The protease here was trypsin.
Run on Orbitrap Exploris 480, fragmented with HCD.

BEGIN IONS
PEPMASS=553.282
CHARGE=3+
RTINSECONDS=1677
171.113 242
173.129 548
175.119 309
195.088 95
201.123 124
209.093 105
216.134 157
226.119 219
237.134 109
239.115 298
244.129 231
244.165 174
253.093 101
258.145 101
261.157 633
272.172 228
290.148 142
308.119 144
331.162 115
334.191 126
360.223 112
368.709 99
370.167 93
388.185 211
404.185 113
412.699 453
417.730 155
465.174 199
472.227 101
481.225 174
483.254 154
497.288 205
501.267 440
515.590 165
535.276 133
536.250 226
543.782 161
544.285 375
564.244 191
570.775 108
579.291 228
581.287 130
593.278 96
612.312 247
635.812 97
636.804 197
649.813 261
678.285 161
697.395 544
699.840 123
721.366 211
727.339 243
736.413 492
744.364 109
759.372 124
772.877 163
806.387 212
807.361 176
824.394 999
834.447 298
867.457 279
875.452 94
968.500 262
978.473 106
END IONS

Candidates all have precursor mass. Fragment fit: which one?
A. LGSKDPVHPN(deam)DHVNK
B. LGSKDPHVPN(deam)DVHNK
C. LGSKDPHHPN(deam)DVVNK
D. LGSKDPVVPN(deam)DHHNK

The answer is A. Matched b and y ions per candidate: 20 for A, 16 for B, 10 for C and 11 for D.

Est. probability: 98%
Peak assignments:
mz,ion
171.113,b_2
216.134,int. SK
237.134,int. VH
244.129,y_2-NH3
253.093,int. DH
258.145,b_3
261.157,y_2
331.162,int. SKD
334.191,int. PVH
360.223,y_3
388.185,int. GSKD
404.185,y_7-NH3 2+
412.699,y_7 2+
417.730,b_8 2+
465.174,int. HPN(deam)D
472.227,y_8-H2O 2+
481.225,y_8 2+
483.254,b_5-H2O
497.288,y_4
501.267,b_5
515.590,y_14 3+
564.244,int. PN(deam)DHV
570.775,y_10-NH3 2+
579.291,y_10 2+
581.287,b_11 2+
612.312,y_5
636.804,y_11 2+
649.813,b_12 2+
678.285,int. PN(deam)DHVN
697.395,b_7
727.339,y_6
744.364,y_13 2+
772.877,y_14 2+
806.387,y_7-H2O
807.361,y_7-NH3
824.394,y_7
834.447,b_8